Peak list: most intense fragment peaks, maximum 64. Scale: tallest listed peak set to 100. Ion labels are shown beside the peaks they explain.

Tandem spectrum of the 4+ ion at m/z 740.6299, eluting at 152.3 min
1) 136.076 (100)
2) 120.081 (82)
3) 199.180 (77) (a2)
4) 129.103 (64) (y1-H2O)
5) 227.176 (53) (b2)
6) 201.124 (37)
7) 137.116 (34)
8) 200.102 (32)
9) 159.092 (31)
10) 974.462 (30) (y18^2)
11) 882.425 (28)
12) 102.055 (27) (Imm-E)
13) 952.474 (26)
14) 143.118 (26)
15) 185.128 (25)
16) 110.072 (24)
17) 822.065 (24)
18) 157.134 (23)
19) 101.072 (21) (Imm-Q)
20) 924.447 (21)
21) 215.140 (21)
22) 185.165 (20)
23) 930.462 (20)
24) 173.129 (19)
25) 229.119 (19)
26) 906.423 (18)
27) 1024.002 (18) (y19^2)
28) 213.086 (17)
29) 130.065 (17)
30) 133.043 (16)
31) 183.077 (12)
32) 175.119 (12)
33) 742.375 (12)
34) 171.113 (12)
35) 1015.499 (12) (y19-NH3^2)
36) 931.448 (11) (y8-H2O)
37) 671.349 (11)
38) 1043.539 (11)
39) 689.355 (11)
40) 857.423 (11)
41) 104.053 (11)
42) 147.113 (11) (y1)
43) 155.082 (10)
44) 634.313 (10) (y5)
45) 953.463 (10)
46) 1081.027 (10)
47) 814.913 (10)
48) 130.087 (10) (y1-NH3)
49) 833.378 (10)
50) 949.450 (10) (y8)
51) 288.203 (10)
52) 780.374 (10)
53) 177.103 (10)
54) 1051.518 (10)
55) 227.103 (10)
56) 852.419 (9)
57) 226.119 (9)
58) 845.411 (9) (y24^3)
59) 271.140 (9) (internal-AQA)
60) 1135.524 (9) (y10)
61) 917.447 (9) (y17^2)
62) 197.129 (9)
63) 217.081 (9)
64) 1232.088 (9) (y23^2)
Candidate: ILAQATSDLVNAIKADAEGESDLEN(+0.98)SRK
Confidence: 90%
Mods: deamidation on N25
Elemental formula: C123H207N35O49
Intensity explained: 30%
Source protein: Talin-1 (TLN1, Q9Y490)
Protein positions: 828-855
Measured neutral mass: 2958.490 Da
Residues the ladder does not order: A3-Q4, T6-L9, A12-E18, G19-E20, S21-L23, E24-R27

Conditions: Taxonomy: Homo sapiens. Conditions of this sample: material: FFPE prostate tissue; extract: whole cell protein extract; method: super-SILAC spike-in, SAX fractionation, Q Exactive. Proteins were cut into peptides with trypsin. Fragment ions were generated by HCD.